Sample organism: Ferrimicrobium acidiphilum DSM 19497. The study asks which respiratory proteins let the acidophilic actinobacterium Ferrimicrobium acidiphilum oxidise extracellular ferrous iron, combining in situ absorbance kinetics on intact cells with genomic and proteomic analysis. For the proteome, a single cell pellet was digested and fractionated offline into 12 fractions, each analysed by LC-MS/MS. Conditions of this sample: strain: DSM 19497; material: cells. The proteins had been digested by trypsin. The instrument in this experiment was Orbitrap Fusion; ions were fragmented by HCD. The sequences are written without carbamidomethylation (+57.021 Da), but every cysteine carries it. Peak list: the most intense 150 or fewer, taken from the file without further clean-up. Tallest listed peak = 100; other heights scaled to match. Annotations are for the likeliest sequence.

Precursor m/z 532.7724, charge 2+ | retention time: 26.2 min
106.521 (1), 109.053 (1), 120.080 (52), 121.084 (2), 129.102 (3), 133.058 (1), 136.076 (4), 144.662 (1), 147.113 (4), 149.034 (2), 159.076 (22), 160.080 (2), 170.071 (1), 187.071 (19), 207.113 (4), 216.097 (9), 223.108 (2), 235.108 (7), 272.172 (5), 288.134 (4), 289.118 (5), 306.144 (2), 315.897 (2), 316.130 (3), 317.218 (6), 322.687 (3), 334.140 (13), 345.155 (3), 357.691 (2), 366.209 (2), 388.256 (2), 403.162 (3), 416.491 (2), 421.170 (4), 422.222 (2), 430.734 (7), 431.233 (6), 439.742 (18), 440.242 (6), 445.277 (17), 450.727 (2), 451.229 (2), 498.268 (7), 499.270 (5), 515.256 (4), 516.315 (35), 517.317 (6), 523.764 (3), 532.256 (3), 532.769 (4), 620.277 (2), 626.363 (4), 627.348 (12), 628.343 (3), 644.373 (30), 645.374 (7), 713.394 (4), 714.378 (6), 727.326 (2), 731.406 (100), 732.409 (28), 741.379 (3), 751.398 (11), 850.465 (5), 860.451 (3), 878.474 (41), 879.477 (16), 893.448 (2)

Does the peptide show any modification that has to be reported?
Yes, the peptide bears deamidation on N1.

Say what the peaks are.
- y1 +K, 147.11
- y3 +GL, 317.22
- y4 +A, 388.26
- y5 +G, 445.28
- y6 +A, 516.32
- y7 +Q, 644.37
- y7(2+), 322.69
- y8 +S, 731.41
- y8(2+), 366.21
- y9 +F, 878.47
- y9(2+), 439.74
- b2 +N(+0.98)A, 187.07
- b3 +F, 334.14
- b4 +S, 421.17
- y1-H2O, 129.10
- y7-NH3, 627.35
- y8-H2O, 713.39
- y8-NH3, 714.38
- y8-NH3(2+), 357.69
- y9-H2O(2+), 430.73
- b3-H2O, 316.13
- b4-H2O, 403.16
- a2, 159.08
- a3, 306.14
- p-H2O(2+), 523.76
- p(2+), 532.77
- int. FS-CO, 207.11
- int. SQ, 216.10
- int. FS, 235.11
- Imm-F, 120.08
- Imm-F iso1, 121.08
- a2 iso1, 160.08
- y9-H2O(2+) iso1, 431.23
- y9(2+) iso1, 440.24
- y6 iso1, 517.32
- y7 iso1, 645.37
- y8 iso1, 732.41
- y9 iso1, 879.48

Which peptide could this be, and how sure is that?
N(+0.98)AFSQAGAGLK (near certain, 98%)